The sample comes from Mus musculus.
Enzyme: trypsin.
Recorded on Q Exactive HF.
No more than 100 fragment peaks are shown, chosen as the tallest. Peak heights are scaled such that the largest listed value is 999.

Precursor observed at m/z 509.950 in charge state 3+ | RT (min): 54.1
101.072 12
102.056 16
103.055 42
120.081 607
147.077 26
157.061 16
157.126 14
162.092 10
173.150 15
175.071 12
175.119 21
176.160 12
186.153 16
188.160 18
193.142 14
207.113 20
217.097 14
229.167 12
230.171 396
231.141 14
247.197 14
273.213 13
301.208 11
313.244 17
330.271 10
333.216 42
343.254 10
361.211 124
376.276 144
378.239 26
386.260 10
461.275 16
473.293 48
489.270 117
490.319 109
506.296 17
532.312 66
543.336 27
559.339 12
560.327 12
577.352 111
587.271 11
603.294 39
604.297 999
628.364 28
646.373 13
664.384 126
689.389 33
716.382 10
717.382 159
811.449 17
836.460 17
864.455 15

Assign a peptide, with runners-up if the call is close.
(+229.16)-MQDLFSSNK(+229.16), 99%

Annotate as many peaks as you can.
- 101.072: immonium Q
- 120.081: immonium F
- 147.077: int. SS-CO
- 157.061: int. SS-H2O
- 175.071: int. SS
- 230.171: intact tag
- 333.216: a1
- 361.211: b1
- 376.276: y1
- 461.275: a2
- 473.293: y2-NH3
- 489.270: b2
- 490.319: y2
- 559.339: y3-H2O
- 560.327: y3-NH3
- 577.352: y3
- 587.271: b3-NH3
- 604.297: b3
- 646.373: y4-H2O
- 664.384: y4
- 689.389: a4
- 717.382: b4
- 811.449: y5
- 836.460: a5
- 864.455: b5

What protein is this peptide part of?
Nebulin (Neb, A0A571BF58), residues 87 to 95; the same sequence is also encoded elsewhere (other genes: 1).

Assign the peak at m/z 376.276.
The peak at m/z 376.276 comes from y1, that is, the last residue (K), charge 1+.

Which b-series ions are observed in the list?
b1, b2, b3, b4 and b5.

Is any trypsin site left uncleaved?
Missed cleavages: none.